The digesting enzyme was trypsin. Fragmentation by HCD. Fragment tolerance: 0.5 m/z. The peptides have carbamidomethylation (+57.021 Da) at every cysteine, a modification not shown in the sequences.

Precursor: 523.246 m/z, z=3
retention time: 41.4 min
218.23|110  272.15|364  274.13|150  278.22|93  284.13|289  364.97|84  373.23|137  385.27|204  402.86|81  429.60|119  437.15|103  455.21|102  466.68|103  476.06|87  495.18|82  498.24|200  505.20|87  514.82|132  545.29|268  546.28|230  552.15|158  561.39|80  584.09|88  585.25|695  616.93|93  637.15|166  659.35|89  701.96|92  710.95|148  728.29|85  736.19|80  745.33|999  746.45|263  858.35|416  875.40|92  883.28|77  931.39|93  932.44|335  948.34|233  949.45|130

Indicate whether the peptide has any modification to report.
No modifications to list.

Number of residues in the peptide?
13 amino acid residues.

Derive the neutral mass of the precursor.
1566.716 Da, calculated as (m/z − 1.00728) × 3.

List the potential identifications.
FGIEHTFVDMTDR
Match probability: 99%
Lower-ranked matches: nothing close

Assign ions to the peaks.
637.15 y5, 736.19 y6, 883.28 y7, 561.39 y9++, 710.95 y12++, 584.09 b5, 931.39 b8, 466.68 b8++, 272.15 y2-H2O, 373.23 y3-H2O, 505.20 y4-NH3, 616.93 y10-H2O++, 514.82 b9-H2O++

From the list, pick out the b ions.
b5 and b8.

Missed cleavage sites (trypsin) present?
Zero missed sites.

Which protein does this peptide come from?
Cystathionine beta-lyase MetC (metC, O31632), residues 117 to 129.